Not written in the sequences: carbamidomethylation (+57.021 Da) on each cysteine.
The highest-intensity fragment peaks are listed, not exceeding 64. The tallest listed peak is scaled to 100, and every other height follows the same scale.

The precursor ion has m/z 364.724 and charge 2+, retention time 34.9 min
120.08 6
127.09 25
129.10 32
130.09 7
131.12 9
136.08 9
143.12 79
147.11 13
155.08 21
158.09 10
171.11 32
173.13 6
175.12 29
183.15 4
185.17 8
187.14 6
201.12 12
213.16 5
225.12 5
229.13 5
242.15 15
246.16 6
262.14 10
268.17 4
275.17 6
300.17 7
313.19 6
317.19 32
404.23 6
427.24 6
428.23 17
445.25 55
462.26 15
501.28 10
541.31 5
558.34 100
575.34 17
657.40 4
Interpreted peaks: 175.12: y1, 246.16: y2, 317.19: y3, 445.25: y4, 558.34: y5, 657.40: y6, 171.11: b2, 158.09: y1-NH3, 229.13: y2-NH3, 300.17: y3-NH3, 427.24: y4-H2O, 428.23: y4-NH3, 541.31: y5-NH3, 143.12: a2, 185.17: int(VL-CO), 213.16: int(VL), 242.15: int(LQ), 313.19: int(LQA)
Peptide: AVLQAAR 99%
Modifications: none; Calculated mass: 727.4341 Da; Cleavages seen: 6 of 6; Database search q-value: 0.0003

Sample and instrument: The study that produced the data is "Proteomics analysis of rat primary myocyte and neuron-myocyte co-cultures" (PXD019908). The sample was sourced from Rattus norvegicus. The sample: material: neonatal cardiomyocyte and sympathetic neuron co-culture cells; treatment: co-culture with sympathetic stellate neurons. Proteins were subjected to digestion with trypsin. Measurements were performed with Q Exactive as the instrument.